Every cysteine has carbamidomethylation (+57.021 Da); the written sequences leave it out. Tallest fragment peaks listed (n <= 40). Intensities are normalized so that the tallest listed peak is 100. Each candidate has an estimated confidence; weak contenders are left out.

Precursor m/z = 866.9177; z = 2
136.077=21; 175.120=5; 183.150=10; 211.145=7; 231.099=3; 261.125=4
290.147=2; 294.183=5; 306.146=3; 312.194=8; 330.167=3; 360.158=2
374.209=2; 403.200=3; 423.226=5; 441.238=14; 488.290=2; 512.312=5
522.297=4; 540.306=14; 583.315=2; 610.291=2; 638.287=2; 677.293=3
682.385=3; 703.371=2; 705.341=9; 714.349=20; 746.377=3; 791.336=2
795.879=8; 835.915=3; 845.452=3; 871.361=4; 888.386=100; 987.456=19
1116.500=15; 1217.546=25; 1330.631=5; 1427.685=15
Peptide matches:
1. AAYPLTEVPNGSNEDR 0.99
Mods: none | Elemental formula: C73H113N21O28 | Calculated monoisotopic mass: 1731.8064 Da | Protein's organism: Homo sapiens | Order not shown by the fragments: G11-E14
Peak annotations:
136.077=21 Y immonium; 175.120=5 y1; 183.150=10 int PL-CO; 211.145=7 int PL; 231.099=3 int TE; 261.125=4 int YP
290.147=2 y2; 294.183=5 int PLT-H2O; 306.146=3 b3; 312.194=8 int PLT; 330.167=3 int TEV; 360.158=2 ?
374.209=2 int YPL; 403.200=3 b4; 423.226=5 ?; 441.238=14 int PLTE; 488.290=2 ?; 512.312=5 ?
522.297=4 ?; 540.306=14 int PLTEV; 583.315=2 ?; 610.291=2 ?; 638.287=2 ?; 677.293=3 y6
682.385=3 ?; 703.371=2 ?; 705.341=9 y13-H2O 2+; 714.349=20 y13 2+; 746.377=3 b7; 791.336=2 y7
795.879=8 y14 2+; 835.915=3 ?; 845.452=3 b8; 871.361=4 y8-NH3; 888.386=100 y8; 987.456=19 y9
1116.500=15 y10; 1217.546=25 y11; 1330.631=5 y12; 1427.685=15 y13

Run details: The sample material stems from Homo sapiens. The data were collected using HCD fragmentation.